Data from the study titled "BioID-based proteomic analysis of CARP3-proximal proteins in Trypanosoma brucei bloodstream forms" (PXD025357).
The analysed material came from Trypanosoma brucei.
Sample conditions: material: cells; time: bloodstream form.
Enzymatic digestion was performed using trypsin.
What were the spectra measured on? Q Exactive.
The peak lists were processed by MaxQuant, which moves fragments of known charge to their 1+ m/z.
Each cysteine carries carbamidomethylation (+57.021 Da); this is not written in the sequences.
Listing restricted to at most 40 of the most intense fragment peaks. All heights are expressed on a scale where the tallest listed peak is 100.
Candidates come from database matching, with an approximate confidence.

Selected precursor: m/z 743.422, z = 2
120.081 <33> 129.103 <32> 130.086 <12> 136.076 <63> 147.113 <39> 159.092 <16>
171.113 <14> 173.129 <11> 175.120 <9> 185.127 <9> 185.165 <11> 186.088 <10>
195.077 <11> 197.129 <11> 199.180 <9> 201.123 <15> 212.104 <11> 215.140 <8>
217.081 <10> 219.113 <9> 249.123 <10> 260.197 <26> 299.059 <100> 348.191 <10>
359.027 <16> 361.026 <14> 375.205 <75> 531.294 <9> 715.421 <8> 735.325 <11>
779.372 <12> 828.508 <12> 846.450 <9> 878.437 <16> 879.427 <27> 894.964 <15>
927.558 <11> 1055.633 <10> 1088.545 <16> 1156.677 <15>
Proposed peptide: ESITQVLALGVPMK (secure)
PTMs: none
Formula: C66H116N16O20S
Calculated monoisotopic mass: 1484.8273 Da
Share of listed intensity explained: 31%
Cleavages seen: 9 of 13
Protein: Uncharacterized protein (Tb11.02.0220, Q386P8)
Species: Trypanosoma brucei
Peak labels: y1 at 147.113; y3 at 375.205; y5 at 531.294; y7 at 715.421; y8 at 828.508; y9 at 927.558; y10 at 1055.633; y11 at 1156.677; b2 at 217.081; y1-H2O at 129.103; y1-NH3 at 130.086